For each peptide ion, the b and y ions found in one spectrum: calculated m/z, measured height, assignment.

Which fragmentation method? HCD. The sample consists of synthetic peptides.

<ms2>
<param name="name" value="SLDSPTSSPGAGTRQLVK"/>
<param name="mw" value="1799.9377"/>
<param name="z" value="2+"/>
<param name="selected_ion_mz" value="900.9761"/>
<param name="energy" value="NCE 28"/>
<mass_to_charge>1654.839 1398.770 1301.717 1200.670 1113.637 1026.605 929.553 827.923 800.918 778.389 775.347 743.405 721.847 699.889 688.315 643.425 487.324 403.182 316.150 246.181 201.123 147.113</mass_to_charge>
<rel_int>0.015 0.122 0.029 0.102 0.177 0.669 0.028 0.102 0.247 0.082 0.093 1.000 0.021 0.636 0.026 0.025 0.016 0.085 0.080 0.080 0.090 0.079</rel_int>
<ion>"b17" "y14" "y13" "y12" "y11" "y10" "y9" "b17++" "y16++" "b16++" "b8" "y15++" "b15++" "y14++" "b7" "y5" "y4" "b4" "b3" "y2" "b2" "y1"</ion>
</ms2>

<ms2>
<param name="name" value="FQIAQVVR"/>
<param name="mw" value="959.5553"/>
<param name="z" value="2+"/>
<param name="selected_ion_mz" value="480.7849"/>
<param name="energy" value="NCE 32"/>
<mass_to_charge>813.494 685.436 572.352 501.314 407.251 389.218 373.256 343.221 286.679 276.134 274.187 175.119</mass_to_charge>
<rel_int>0.066 1.000 0.559 0.120 0.004 0.027 0.063 0.003 0.006 0.475 0.045 0.104</rel_int>
<ion>"y7" "y6" "y5" "y4" "y7++" "b3" "y3" "y6++" "y5++" "b2" "y2" "y1"</ion>
</ms2>

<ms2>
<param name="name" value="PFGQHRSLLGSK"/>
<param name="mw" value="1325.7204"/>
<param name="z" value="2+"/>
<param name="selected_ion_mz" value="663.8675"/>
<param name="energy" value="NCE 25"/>
<mass_to_charge>1180.622 1093.590 1082.607 1036.569 923.485 897.526 760.468 723.369 615.341 604.366 590.815 567.267 547.299 541.807 518.788 462.246 430.208 404.250 302.150 291.166 245.128 234.145 147.113</mass_to_charge>
<rel_int>0.201 0.315 0.638 0.933 0.453 0.468 0.339 0.262 0.730 0.212 0.968 0.226 0.355 0.825 0.494 0.121 0.306 0.429 0.116 1.000 0.172 0.271 0.266</rel_int>
<ion>"b11" "b10" "y10" "b9" "b8" "y8" "y7" "b6" "y11++" "y6" "b11++" "b5" "b10++" "y10++" "b9++" "b8++" "b4" "y4" "b3" "y3" "b2" "y2" "y1"</ion>
</ms2>

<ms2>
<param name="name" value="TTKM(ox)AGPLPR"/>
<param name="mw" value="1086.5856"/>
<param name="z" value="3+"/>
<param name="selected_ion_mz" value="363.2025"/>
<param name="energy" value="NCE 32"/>
<mass_to_charge>757.403 610.367 606.292 539.330 482.309 478.233 443.252 385.256 272.172 241.658 203.103 175.119</mass_to_charge>
<rel_int>0.156 0.303 0.072 0.257 0.975 0.071 0.097 0.336 1.000 0.122 0.077 0.366</rel_int>
<ion>"y7" "y6" "b6" "y5" "y4" "b4" "y8++" "y3" "y2" "y4++" "b2" "y1"</ion>
</ms2>

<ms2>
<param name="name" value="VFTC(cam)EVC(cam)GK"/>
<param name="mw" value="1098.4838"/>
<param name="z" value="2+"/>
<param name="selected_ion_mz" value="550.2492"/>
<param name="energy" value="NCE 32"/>
<mass_to_charge>1000.423 853.354 752.307 637.265 592.276 508.222 500.715 463.233 427.181 376.657 364.165 348.192 247.144 204.134 147.113</mass_to_charge>
<rel_int>0.182 1.000 0.408 0.016 0.253 0.004 0.055 0.222 0.111 0.081 0.441 0.045 0.274 0.105 0.050</rel_int>
<ion>"y8" "y7" "y6" "b5" "y5" "b4" "y8++" "y4" "y7++" "y6++" "y3" "b3" "b2" "y2" "y1"</ion>
</ms2>